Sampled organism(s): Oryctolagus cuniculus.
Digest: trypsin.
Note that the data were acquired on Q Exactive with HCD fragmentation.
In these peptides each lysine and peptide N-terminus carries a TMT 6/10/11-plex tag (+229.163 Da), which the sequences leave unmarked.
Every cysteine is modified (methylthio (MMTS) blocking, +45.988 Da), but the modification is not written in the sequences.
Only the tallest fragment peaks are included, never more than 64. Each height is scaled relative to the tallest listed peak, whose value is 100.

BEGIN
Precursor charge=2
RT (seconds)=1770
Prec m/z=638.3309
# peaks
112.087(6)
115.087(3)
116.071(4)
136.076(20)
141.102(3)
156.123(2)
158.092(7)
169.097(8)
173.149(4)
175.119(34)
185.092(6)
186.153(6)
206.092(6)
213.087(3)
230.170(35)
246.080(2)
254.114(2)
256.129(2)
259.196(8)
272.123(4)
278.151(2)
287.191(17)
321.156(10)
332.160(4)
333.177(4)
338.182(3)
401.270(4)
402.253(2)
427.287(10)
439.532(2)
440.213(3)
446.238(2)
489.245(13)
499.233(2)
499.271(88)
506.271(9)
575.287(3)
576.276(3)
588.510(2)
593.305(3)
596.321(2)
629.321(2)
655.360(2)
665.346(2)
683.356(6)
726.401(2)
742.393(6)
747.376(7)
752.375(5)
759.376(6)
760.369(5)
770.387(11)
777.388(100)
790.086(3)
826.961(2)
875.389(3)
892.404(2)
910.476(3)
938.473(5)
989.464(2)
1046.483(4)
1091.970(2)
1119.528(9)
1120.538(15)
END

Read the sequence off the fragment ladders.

Taking the precursor at m/z 638.3309 with its charge of 2+, we get a neutral mass of 1274.647 Da.

In the y series, reading runs from the C-terminus and begins at water plus a proton (19.018):
y1 175.119: +156.101 = R
y2 338.182: +163.063 = Y
y4 506.271: +168.089 = possibly A + P
y5 593.305: +87.034 = S
y7 777.388: +184.083 = possibly P + S
y9 989.464: +212.076 = possibly D + P
How far from the last y ion to MH+? 286.19 = G with the terminal +229.16

We read the b series from the N-terminus, starting from a proton (1.007):
b1 287.191: +286.184 = G with the terminal +229.16
b3 499.271: +212.080 = possibly D + P
b4 596.321: +97.050 = P
b5 683.356: +87.035 = S
b6 770.387: +87.031 = S
b8 938.473: +168.086 = possibly A + P
Interval from the last b ion to the full peptide (MH+ less H2O): 319.17 = possibly R + Y

What the steps support is G[212.080 Da]PSS[168.086 Da]YR; they leave the rest open.

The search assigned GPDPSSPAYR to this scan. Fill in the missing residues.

PD accounts for the 212.080 gap (calc. 212.080).
PA accounts for the 168.086 gap (calc. 168.090).
Calculated mass 1274.646 Da; observed 1274.647 Da.

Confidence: very high, 99%
Peak labels:
175.12: y1
338.18: y2
506.27: y4
593.31: y5
777.39: y7
989.46: y9
287.19: b1
499.27: b3
596.32: b4
683.36: b5
770.39: b6
938.47: b8
158.09: y1-NH3
321.16: y2-NH3
489.25: y4-NH3
575.29: y5-H2O
576.28: y5-NH3
332.16: y6-NH3²⁺
759.38: y7-H2O
760.37: y7-NH3
875.39: y8-NH3
665.35: b5-H2O
752.38: b6-H2O
259.20: a1
655.36: a5
742.39: a6
910.48: a8
629.32: prec-H2O²⁺
141.10: int(PA-CO)
169.10: int(PA)
185.09: int(PS)
213.09: int(PD)
254.11: int(PSS-H2O)
256.13: int(SPA)
272.12: int(PSS)
440.21: int(PSSPA)
112.09: immonium R-NH3
136.08: immonium Y
230.17: whole tag